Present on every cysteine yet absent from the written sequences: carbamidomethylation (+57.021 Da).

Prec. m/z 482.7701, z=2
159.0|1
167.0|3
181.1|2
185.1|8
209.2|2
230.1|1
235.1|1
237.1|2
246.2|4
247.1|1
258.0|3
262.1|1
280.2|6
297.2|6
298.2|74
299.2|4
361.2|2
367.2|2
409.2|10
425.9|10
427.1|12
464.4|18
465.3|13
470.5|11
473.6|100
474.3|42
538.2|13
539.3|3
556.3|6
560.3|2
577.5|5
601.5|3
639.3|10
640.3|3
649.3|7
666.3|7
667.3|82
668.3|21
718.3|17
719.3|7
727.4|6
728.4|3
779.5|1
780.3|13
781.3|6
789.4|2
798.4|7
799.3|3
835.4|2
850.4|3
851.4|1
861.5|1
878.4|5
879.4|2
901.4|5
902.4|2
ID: R(+10.01)LEEELR(+10.01) (80%); or R(+10.01)LEEEIR(+10.01) (15%)
Leucine and isoleucine cannot be told apart here.
Measured neutral mass: 963.526 Da
Annotated peaks, assuming the first: {"y1": 185.1, "y2": 298.2, "y3": 427.1, "y4": 556.3, "y6": 798.4, "b3": 409.2, "b4": 538.2, "b5": 667.3, "b6": 780.3, "y1-H2O": 167.0, "b5-H2O": 649.3, "a5": 639.3, "precursor-H2O++": 473.6, "y6 13C": 799.3}

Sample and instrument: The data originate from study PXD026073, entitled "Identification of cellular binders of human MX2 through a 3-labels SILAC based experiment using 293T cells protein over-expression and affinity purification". Taxon: Homo sapiens. Sample conditions: strain: 293T; material: cell lysate; extract: streptavidin affinity purification. The digesting enzyme was trypsin. What were the spectra measured on? LTQ Orbitrap Velos. Fragment m/z values are accurate only to about 0.5.